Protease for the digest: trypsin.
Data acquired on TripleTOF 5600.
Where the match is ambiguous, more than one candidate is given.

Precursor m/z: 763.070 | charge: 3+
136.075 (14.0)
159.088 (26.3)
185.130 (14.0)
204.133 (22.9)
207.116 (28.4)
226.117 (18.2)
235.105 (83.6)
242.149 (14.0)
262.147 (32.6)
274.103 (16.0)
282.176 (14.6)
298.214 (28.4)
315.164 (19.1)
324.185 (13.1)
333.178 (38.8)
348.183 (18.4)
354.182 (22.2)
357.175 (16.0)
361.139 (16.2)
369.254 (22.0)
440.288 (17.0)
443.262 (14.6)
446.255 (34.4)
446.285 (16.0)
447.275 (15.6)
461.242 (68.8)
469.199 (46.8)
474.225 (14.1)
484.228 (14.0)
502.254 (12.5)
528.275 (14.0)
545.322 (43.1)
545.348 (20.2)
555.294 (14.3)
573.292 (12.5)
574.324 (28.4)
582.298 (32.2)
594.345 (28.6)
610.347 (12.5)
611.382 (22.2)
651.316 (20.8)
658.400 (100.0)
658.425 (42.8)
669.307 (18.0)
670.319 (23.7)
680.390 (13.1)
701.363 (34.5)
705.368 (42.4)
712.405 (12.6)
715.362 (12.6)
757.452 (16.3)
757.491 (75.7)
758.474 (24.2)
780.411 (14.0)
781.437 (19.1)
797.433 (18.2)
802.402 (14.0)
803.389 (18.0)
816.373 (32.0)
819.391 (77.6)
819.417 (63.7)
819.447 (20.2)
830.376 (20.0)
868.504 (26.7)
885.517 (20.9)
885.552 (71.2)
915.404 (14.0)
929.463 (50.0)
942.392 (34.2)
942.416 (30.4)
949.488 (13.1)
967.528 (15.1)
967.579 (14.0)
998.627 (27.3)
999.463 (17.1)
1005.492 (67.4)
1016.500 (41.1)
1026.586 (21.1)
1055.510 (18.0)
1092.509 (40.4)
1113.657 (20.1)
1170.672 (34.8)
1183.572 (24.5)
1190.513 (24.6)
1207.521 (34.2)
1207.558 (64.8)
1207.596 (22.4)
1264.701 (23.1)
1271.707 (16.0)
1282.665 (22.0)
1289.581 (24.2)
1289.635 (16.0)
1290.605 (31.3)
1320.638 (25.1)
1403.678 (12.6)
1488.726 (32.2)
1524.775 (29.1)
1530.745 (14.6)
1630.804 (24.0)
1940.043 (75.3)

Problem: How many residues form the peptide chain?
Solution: Length: 21 residues.

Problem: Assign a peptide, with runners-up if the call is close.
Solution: AYLPQQDLSTGDLQVLVIEGK
Estimated confidence: highly likely, 90%
Lower-ranked matches: none

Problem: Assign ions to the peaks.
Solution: 136.075 is Y immonium | 204.133 is y2 | 207.116 is a2 | 235.105 is b2 | 274.103 is int TGD | 315.164 is y3-H2O | 333.178 is y3 | 357.175 is int QDL | 440.288 is int QVLV | 446.255 is y4 | 545.322 is y5 | 555.294 is b5-H2O | 658.425 is y6 | 701.363 is b6 | 757.491 is y7 | 816.373 is b7 | 868.504 is y8-NH3 | 885.552 is y8 | 929.463 is b8 | 998.627 is y9 | 999.463 is b9-NH3 | 1016.500 is b9 | 1113.657 is y10 | 1170.672 is y11 | 1271.707 is y12 | 1289.581 is b12 | 1530.745 is b14 | 1940.043 is y18

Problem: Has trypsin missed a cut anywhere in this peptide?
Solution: Zero.